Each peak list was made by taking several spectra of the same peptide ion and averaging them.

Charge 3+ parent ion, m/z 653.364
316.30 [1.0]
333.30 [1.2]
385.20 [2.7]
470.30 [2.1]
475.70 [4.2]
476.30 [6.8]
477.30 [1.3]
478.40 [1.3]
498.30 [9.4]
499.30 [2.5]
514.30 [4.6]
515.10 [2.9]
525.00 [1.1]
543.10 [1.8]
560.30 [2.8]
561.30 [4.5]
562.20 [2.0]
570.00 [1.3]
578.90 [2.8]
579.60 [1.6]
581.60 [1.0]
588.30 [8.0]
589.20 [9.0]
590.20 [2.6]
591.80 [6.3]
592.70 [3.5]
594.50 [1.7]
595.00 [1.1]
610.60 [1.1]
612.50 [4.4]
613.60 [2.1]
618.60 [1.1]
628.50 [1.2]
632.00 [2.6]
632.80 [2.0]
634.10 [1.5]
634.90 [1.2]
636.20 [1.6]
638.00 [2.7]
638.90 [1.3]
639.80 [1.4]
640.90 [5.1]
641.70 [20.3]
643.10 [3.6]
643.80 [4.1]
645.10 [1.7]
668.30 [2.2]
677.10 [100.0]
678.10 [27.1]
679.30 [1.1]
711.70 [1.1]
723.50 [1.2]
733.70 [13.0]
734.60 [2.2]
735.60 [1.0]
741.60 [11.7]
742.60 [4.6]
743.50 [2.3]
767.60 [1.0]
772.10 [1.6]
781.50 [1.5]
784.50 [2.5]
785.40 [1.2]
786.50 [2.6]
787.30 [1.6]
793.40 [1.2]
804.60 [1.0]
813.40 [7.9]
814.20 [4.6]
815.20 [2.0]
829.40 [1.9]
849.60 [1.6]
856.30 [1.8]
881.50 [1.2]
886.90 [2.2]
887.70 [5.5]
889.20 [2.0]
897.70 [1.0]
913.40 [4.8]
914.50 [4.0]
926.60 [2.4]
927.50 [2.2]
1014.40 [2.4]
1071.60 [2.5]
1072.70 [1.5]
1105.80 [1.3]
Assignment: QGFC[Carbamidomethyl]IPVETGKPGLLLTK
Match probability: 99%
Also possible: none in contention
Modified residues: carbamidomethylation on C4
Formula: C89H148N22O25S
Monoisotopic mass: 1957.0707 Da
Matched intensity: 43%
Taxon: Rattus norvegicus
Order taken from the database: Q1-C4, P6-V7, G10-K11, P12-K18
What each peak is: y7 = 741.60 | y9 = 926.60 | y10^2 = 514.30 | y11^2 = 578.90 | y13^2 = 677.10 | y14^2 = 733.70 | b5-H2O = 588.30 | b5-NH3 = 589.20 | b8-H2O = 913.40 | b5-NH3 13C = 590.20 | y7 13C = 742.60

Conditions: Sample species: Rattus norvegicus. The peptide ions were fragmented by CID. Fragment tolerance: 0.5 m/z.